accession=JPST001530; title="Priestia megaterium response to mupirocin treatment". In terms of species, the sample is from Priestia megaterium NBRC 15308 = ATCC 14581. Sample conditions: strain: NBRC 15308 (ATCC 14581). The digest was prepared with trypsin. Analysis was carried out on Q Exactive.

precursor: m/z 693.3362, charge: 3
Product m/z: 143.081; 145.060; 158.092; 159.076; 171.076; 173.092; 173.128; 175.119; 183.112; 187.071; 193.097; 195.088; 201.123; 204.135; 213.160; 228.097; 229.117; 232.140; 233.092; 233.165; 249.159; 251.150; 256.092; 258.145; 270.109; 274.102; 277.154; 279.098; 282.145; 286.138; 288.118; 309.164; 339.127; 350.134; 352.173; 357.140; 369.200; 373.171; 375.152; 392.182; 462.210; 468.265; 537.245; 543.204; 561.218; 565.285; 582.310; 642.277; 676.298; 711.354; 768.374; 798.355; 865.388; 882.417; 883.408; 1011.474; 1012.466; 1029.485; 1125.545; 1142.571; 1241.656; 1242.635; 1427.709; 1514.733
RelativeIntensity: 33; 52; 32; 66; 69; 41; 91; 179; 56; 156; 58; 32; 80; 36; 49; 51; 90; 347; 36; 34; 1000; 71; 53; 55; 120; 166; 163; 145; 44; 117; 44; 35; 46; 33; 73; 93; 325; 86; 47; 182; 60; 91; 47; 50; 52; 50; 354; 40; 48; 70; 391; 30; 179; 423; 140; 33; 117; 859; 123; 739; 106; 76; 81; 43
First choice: LYDATSGEVLFNGENVHGR, firm
Theoretical neutral mass: 2076.9865 Da
Matched intensity: 83%
Backbone bonds with an ion: 14 of 18
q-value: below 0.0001
Source protein: Uncharacterized protein (BG04_3000, A0A0B6AJJ2)
Position in protein: 58-76
Protein's organism: Priestia megaterium
Precursor neutral mass: 2076.987 Da
Order taken from the database: L1-Y2, A4-T5, G7-V9
Matched peaks:
mz,ion
145.060,int(SG)
158.092,y1-17
159.076,int(DA-28)
173.092,int(AT)
175.119,y1
187.071,int(DA)
195.088,int(HG)
201.123,int(EV-28)
213.160,int(VL)
229.117,int(EV)
232.140,y2
249.159,a2
256.092,int(SGE-18)
270.109,int(DAT-18)
274.102,int(SGE)
277.154,b2
279.098,int(YD)
286.138,int(GEV)
288.118,int(DAT)
350.134,int(YDA)
352.173,y3-17
369.200,y3
373.171,int(SGEV)
375.152,int(DATS)
392.182,b3
468.265,y4
565.285,y5-17
582.310,y5
711.354,y6
768.374,y7
865.388,y8-17
882.417,y8
1011.474,y9-18
1012.466,y9-17
1029.485,y9
1125.545,y10-17
1142.571,y10
1427.709,y13
1514.733,y14